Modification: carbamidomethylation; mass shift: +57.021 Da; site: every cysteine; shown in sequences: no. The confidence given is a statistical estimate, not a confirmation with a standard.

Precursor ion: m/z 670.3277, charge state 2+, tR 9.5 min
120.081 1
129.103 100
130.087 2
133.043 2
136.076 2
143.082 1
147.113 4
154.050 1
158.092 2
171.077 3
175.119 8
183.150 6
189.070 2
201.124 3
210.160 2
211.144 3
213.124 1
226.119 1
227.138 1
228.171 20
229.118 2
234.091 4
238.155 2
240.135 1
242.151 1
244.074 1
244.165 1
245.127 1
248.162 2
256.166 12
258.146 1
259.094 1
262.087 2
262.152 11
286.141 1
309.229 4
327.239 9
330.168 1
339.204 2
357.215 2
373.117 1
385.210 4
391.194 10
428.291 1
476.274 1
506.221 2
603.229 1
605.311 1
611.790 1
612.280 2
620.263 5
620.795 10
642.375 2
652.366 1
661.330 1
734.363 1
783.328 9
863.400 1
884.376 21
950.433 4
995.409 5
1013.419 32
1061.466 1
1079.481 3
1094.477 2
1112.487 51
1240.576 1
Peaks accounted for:
175.12,y1 +R
262.15,y2 +S
391.19,y3 +E
506.22,y4 +D
620.26,y5 +N
783.33,y6 +Y
884.38,y7 +T
1013.42,y8 +E
1112.49,y9 +V
1240.58,y10 +K
620.80,y10^2+
228.17,b2 +VK
327.24,b3 +V
158.09,y1-NH3
245.13,y2-NH3
995.41,y8-H2O
1094.48,y9-H2O
611.79,y10-H2O^2+
612.28,y10-NH3^2+
210.16,b2-H2O
211.14,b2-NH3
309.23,b3-H2O
661.33,precursor-H2O^2+
201.12,int. VE-CO
229.12,int. VE
330.17,int. VET
339.20,int. KVE-H2O
357.22,int. KVE
136.08,imm Y
Top candidate: VKVETYNDESR, probability 99%
Chemical formula: C56H90N16O22; Mass error: -0.5 ppm; Backbone bonds with an ion: 10 of 10; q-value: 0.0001; Measured neutral mass: 1338.641 Da

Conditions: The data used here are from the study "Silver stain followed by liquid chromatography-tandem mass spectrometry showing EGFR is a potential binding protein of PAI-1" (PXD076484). Taxonomy: Homo sapiens. Experimental condition: strain: Panc-1; material: pancreatic ductal adenocarcinoma cells; treatment: pull-down with bait Flag-PAI-1; extract: anti-Flag immunoprecipitate. The proteins were cleaved with trypsin. Note that the data were acquired on Q Exactive Plus with HCD fragmentation.